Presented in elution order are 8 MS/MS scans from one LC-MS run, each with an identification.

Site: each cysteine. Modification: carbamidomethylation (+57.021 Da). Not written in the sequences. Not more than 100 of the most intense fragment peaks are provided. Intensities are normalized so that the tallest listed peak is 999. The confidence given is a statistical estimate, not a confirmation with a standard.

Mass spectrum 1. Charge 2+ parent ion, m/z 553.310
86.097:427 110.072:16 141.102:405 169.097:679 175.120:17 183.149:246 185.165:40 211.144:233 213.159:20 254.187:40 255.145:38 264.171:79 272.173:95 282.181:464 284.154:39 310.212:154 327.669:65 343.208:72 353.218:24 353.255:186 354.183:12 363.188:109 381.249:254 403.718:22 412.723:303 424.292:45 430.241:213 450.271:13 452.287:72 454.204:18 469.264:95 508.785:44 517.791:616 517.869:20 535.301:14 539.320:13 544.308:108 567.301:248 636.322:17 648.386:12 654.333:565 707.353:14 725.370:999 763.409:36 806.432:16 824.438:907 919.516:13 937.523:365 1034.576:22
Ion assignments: y1 (175.120), y2 (272.173), y3 (343.208), y4 (430.241), y5 (567.301), y5++ (284.154), y6 (654.333), y6++ (327.669), y7 (725.370), y7++ (363.188), y8 (824.438), y8++ (412.723), y9 (937.523), y9++ (469.264), y10 (1034.576), y10++ (517.791), b2 (169.097), b3 (282.181), b4 (381.249), b5 (452.287), b6 (539.320), b8 (763.409), y2-NH3 (255.145), y6-H2O (636.322), y7-H2O (707.353), y7-H2O++ (354.183), y8-H2O (806.432), y8-H2O++ (403.718), y9-H2O (919.516), y10-H2O++ (508.785), b3-H2O (264.171), a2 (141.102), a3 (254.187), a4 (353.255), a5 (424.292), p-H2O++ (544.308), internal PI-CO (183.149), internal IV-CO (185.165), internal PI (211.144), internal IV (213.159), internal PIV (310.212), imm. L/I (86.097), imm. H (110.072)
Ranking:
#1 APIVASHSAPR, secure
Mods: none; Explained intensity: 99%; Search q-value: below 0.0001; Precursor neutral mass: 1104.605 Da; Order not shown by the fragments: none

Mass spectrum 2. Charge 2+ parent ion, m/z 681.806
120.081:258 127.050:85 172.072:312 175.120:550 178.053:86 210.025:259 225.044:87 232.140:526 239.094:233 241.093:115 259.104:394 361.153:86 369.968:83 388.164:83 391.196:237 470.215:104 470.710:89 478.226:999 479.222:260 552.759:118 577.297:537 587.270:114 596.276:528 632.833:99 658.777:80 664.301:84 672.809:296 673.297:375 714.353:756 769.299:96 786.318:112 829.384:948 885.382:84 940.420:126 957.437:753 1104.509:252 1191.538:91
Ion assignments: y1 (175.120), y3 (391.196), y4 (478.226), y5 (577.297), y6 (714.353), y7 (829.384), y8 (957.437), y8++ (479.222), y9 (1104.509), y9++ (552.759), y10 (1191.538), y10++ (596.276), b2 (172.072), b3 (259.104), b7 (786.318), b8 (885.382), y8-NH3 (940.420), y8-H2O++ (470.215), y8-NH3++ (470.710), y10-H2O++ (587.270), b3-H2O (241.093), b4-H2O (388.164), b7-NH3 (769.299), p-H2O++ (672.809), p-NH3++ (673.297), imm. F (120.081)
Ranking:
#1 GNSFQDHVSSER, secure
Mods: none; Explained intensity: 83%; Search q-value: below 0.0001; Precursor neutral mass: 1361.597 Da; Order not shown by the fragments: G1-N2, S10-E11

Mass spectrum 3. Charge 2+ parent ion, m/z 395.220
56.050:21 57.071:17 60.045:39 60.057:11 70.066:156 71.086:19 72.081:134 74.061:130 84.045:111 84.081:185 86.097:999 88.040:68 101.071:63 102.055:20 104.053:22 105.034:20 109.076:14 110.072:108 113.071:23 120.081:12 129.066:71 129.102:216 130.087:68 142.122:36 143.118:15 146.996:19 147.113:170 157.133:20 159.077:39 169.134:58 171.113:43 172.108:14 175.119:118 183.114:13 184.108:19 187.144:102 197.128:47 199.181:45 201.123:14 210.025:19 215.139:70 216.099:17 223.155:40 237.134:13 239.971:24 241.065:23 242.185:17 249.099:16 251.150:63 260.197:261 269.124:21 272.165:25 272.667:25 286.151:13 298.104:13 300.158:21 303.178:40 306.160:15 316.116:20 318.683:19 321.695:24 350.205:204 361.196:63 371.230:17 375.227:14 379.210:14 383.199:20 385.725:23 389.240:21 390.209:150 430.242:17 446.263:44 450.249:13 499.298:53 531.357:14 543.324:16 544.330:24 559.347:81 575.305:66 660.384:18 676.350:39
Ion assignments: y1 (147.113), y2 (260.197), y3 (375.227), y4 (446.263), y5 (575.305), y6 (676.350), b2 (215.139), y1-H2O (129.102), y1-NH3 (130.087), y2-H2O (242.185), b2-H2O (197.128), a2 (187.144), internal EAD-H2O (298.104), internal ADL (300.158), internal EAD (316.116), imm. T (74.061), imm. E-H2O (84.045), imm. K-NH3 (84.081), imm. L/I (86.097), imm. D (88.040), imm. E (102.055)
Ranking:
#1 LTEADLK, secure
Mods: none; Explained intensity: 53%; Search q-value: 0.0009; Precursor neutral mass: 788.425 Da; Order not shown by the fragments: none

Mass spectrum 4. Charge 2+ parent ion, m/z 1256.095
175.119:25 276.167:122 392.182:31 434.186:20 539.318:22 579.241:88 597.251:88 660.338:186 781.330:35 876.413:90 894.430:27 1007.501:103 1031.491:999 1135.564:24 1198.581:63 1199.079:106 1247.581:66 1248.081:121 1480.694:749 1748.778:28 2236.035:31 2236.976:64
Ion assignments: y1 (175.119), y2 (276.167), y9 (1031.491), y20++ (1198.581), b3 (392.182), b12 (1480.694), b19 (2236.035), p-NH3++ (1247.581), y20++ 13C (1199.079), p-NH3++ 13C (1248.081)
Ranking:
#1 DIYLVYSPEREDPGNPNFETR, probable
Mods: none; Explained intensity: 75%; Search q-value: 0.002; Precursor neutral mass: 2510.175 Da; Order not shown by the fragments: I2-Y3, L4-D12, P13-E19

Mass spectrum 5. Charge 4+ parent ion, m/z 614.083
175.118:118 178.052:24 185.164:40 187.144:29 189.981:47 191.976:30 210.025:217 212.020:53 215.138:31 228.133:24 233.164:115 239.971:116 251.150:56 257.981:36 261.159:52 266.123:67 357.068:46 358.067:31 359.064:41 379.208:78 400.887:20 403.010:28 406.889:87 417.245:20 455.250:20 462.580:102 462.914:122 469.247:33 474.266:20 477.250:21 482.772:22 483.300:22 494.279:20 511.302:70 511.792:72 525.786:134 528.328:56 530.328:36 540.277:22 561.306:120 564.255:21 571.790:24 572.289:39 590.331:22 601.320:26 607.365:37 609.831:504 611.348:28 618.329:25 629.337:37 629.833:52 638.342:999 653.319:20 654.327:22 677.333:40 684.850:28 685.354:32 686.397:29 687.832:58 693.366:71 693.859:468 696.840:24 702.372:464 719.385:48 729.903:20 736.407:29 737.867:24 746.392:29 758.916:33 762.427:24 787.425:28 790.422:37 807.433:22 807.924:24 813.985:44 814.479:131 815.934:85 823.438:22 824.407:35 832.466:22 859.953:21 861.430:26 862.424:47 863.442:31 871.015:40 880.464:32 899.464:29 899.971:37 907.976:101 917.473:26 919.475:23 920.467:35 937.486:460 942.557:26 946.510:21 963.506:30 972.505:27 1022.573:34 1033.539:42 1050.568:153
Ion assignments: y1 (175.118), y3 (494.279), y4 (607.365), y9++ (561.306), y10++ (609.831), y10+++ (406.889), y11++ (638.342), y13++ (758.916), y14++ (787.425), y15++ (815.934), y17++ (907.976), b2 (261.159), b4 (511.302), b6 (736.407), b7 (823.438), b8 (880.464), b9 (937.486), b9++ (469.247), b10 (1050.568), b10++ (525.786), b12++ (618.329), b14++ (702.372), y3-NH3 (477.250), y6-NH3 (832.466), y7-NH3 (946.510), y10-NH3++ (601.320), y11-H2O++ (629.337), y11-NH3++ (629.833), y17-NH3++ (899.464), b6-NH3 (719.385), b8-NH3 (863.442), b9-H2O (919.475), b9-NH3 (920.467), b10-NH3 (1033.539), b14-H2O++ (693.366), b14-NH3++ (693.859), a2 (233.164), a10 (1022.573), internal NI (228.133), internal LH (251.150), internal HQ (266.123), internal LHQ (379.208), internal PSGGIQ (540.277), y17-NH3++ 13C (899.971)
Ranking:
#1 FLLHQPSGGIQGPASNIEIYRR, secure
Mods: none; Explained intensity: 68%; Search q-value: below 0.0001; Precursor neutral mass: 2452.303 Da; Order not shown by the fragments: F1-L2, L3-H4, S15-E18, Y20-R21

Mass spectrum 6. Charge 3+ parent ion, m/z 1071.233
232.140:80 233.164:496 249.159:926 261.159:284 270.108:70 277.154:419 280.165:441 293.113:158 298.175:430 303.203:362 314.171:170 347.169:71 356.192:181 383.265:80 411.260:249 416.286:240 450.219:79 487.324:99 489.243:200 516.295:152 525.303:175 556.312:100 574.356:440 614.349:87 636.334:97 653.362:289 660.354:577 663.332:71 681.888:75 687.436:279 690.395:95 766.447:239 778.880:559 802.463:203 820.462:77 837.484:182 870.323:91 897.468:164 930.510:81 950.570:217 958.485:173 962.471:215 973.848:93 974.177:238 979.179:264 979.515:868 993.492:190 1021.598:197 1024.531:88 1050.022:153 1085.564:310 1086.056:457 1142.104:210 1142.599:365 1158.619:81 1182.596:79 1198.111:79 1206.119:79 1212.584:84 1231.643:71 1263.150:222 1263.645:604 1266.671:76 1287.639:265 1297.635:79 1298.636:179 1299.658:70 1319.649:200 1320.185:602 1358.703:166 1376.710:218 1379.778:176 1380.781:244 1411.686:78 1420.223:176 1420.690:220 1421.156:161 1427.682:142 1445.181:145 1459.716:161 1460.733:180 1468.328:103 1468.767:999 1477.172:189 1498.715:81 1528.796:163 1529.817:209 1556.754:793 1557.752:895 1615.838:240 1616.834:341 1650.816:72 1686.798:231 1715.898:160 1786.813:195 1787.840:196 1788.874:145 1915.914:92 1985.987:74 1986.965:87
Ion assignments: y3 (303.203), y4 (416.286), y5 (487.324), y6 (574.356), y7 (687.436), y8 (802.463), y9 (930.510), y11 (1158.619), y12 (1287.639), y14 (1459.716), y15 (1556.754), y15++ (778.880), y17 (1786.813), y19 (1985.987), y19++ (993.492), y20++ (1050.022), y21++ (1085.564), y22++ (1142.104), y23++ (1206.119), y28+++ (979.179), b2 (277.154), b23++ (1263.150), b24++ (1319.649), b3-H2O (356.192), b5-H2O (556.312), a2 (249.159), internal PGD (270.108), internal PSI-H2O (280.165), internal PSI (298.175), internal PSIL (411.260), internal PSILN (525.303), internal PSILNQ (653.362), y28+++ 13C (979.515), y21++ 13C (1086.056), y22++ 13C (1142.599), b23++ 13C (1263.645), y15 13C (1557.752)
Ranking:
#1 LYPSILNQIAIAKTEPGDENNQDISALVGK, secure
Mods: none; Explained intensity: 51%; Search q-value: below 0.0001; Precursor neutral mass: 3210.677 Da; Order not shown by the fragments: L1-Y2, P3-N7, A12-K13, T14-E15, G17-D18, V28-K30

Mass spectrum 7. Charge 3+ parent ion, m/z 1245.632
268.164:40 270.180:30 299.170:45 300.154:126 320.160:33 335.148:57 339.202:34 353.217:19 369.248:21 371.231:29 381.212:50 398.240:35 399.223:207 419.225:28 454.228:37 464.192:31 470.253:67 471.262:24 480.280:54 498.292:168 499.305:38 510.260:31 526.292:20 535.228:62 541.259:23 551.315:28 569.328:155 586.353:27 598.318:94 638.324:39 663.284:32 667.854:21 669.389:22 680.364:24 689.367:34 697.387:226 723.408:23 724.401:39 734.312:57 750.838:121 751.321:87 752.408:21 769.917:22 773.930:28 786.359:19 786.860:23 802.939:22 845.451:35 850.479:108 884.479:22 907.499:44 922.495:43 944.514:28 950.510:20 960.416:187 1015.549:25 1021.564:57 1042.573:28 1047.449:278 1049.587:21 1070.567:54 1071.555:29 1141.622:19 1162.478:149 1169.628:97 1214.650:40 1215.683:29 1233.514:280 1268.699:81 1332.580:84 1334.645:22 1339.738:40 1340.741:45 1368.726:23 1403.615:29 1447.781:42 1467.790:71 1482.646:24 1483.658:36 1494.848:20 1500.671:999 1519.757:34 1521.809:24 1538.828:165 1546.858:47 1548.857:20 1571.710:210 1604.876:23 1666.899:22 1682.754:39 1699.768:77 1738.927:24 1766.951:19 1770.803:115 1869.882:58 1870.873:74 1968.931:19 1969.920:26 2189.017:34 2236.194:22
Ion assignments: y2 (335.148), y3 (464.192), y4 (535.228), y5 (663.284), y8 (960.416), y9 (1047.449), y10 (1162.478), y11 (1233.514), y12 (1332.580), y13 (1403.615), y14 (1500.671), y14++ (750.838), y15 (1571.710), y15++ (786.359), y16 (1699.768), y17 (1770.803), y18 (1869.882), y19 (1968.931), y21 (2189.017), y30++ (1519.757), b3 (300.154), b4 (399.223), b5 (498.292), b6 (569.328), b7 (697.387), b10 (922.495), b11 (1021.564), b15 (1447.781), b16 (1546.858), b18 (1766.951), y14-H2O (1482.646), y14-NH3 (1483.658), y16-NH3 (1682.754), b4-H2O (381.212), b5-H2O (480.280), b6-H2O (551.315), b7-NH3 (680.364), a4 (371.231), a7 (669.389), internal PAV (268.164), internal AVV (270.180), internal VAQ (299.170), internal VGY (320.160), internal APAV (339.202), internal AVVV (369.248), internal VVAQ (398.240), internal VGYV (419.225), internal PAVAD (454.228), internal PAVADS (541.259), y15++ 13C (786.860), y18 13C (1870.873), y19 13C (1969.920)
Ranking:
#1 EAVVVAQPGAVGQQLVGYVVAQAPAVADSPEAQAECR, secure
Mods: only the fixed ones; Explained intensity: 71%; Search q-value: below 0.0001; Precursor neutral mass: 3733.874 Da; Order not shown by the fragments: E1-V3, P8-A10, G12-L15, G17-Y18, P30-A32, C36-R37

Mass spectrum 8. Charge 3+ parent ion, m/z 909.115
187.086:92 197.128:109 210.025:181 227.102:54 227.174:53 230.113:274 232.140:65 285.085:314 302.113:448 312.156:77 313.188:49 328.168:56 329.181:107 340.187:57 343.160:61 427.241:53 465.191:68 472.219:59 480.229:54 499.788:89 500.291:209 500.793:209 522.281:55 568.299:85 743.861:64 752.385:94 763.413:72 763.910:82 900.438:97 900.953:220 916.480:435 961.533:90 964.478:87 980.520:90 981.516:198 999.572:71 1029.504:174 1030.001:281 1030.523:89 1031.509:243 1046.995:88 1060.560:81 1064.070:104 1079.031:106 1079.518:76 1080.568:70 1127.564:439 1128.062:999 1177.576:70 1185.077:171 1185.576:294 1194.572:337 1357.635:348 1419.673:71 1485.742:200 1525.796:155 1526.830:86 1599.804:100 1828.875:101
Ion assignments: y8 (916.480), y9 (1031.509), y10 (1194.572), y11 (1357.635), y12 (1485.742), y17++ (1029.504), y18++ (1079.031), y19++ (1127.564), y20++ (1185.077), b4 (472.219), internal DPV (312.156), internal PVM (328.168), internal NDL (343.160), y17++ 13C (1030.001), y19++ 13C (1128.062), y20++ 13C (1185.576)
Ranking:
#1 GLWDPVMVNDLKYYDGSVQQIER, probable
Mods: none; Explained intensity: 47%; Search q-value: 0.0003; Precursor neutral mass: 2724.323 Da; Order not shown by the fragments: G1-W3, M7-L11, G16-R23

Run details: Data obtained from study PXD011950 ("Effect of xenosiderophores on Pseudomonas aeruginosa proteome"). Taxon: Pseudomonas aeruginosa PAO1. The peptides come from proteins digested with trypsin. The data come from Q Exactive.